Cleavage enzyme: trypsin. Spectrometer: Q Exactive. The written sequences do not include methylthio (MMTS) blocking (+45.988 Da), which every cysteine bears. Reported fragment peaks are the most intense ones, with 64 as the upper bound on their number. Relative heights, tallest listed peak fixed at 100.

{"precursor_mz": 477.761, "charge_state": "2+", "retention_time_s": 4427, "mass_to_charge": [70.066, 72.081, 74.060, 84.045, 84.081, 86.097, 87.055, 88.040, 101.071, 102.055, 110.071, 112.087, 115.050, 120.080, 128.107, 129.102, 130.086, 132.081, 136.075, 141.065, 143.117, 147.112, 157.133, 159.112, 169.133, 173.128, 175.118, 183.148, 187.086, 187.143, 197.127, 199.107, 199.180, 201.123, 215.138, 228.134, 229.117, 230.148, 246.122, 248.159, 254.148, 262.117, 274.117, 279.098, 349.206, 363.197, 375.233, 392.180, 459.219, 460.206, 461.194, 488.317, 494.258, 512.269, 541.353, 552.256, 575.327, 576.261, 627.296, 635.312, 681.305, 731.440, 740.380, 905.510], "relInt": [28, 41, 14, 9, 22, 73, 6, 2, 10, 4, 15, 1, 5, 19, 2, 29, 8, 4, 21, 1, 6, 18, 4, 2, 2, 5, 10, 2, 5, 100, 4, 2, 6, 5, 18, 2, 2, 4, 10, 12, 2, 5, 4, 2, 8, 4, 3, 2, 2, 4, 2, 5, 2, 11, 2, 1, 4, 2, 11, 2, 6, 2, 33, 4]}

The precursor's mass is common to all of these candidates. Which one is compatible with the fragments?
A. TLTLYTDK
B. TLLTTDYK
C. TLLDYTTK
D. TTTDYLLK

C
Matched b and y ions stand at 3 for A, 4 for B, 7 for C and 1 for D.

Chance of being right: 99%
Explained peaks: 74.060 (a1) | 84.081 (immonium K-17) | 86.097 (immonium L/I) | 88.040 (immonium D) | 129.102 (y1-18) | 130.086 (y1-17) | 136.075 (immonium Y) | 147.112 (y1) | 187.143 (a2) | 197.127 (b2-18) | 201.123 (LD-28 internal) | 215.138 (b2) | 229.117 (LD internal) | 230.148 (y2-18) | 248.159 (y2) | 279.098 (DY internal) | 349.206 (y3) | 392.180 (LDY internal) | 494.258 (y4-18) | 512.269 (y4) | 627.296 (y5) | 740.380 (y6)